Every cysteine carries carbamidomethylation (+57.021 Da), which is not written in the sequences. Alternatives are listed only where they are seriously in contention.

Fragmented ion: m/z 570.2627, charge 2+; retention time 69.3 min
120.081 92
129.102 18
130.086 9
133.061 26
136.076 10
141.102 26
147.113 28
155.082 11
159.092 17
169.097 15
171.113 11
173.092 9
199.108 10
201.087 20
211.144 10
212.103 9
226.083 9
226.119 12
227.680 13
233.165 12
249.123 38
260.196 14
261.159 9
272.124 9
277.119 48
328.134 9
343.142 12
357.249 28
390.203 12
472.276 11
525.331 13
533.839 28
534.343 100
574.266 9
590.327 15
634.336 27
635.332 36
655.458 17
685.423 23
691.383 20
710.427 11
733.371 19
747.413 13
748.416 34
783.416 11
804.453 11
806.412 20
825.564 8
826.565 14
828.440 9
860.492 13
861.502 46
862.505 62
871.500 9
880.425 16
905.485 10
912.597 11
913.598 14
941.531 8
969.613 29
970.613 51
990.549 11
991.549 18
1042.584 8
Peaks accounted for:
- 120.08: imm F
- 133.06: y(1)
- 173.09: a(2)
- 201.09: b(2)
- 272.12: b(3)
- 574.27: y(5)
Hits:
1) AEAFFPNMVN, 40%
2) something else, 60%

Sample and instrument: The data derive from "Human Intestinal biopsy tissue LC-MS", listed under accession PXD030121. Sample: Homo sapiens. Biopsy ground in liquid nitrogen, TCA/acetone precipitation, urea solubilisation, reduction/alkylation, trypsin digestion; EASY-nLC 1200 nanoflow LC, Orbitrap Exploris 480, label-free. Experimental condition: material: colon biopsy tissue; clinical group: severe ulcerative colitis; treatment: none (no infliximab history). Proteolytic enzyme: trypsin. MS instrument: Orbitrap Exploris 480 | fragmentation: HCD.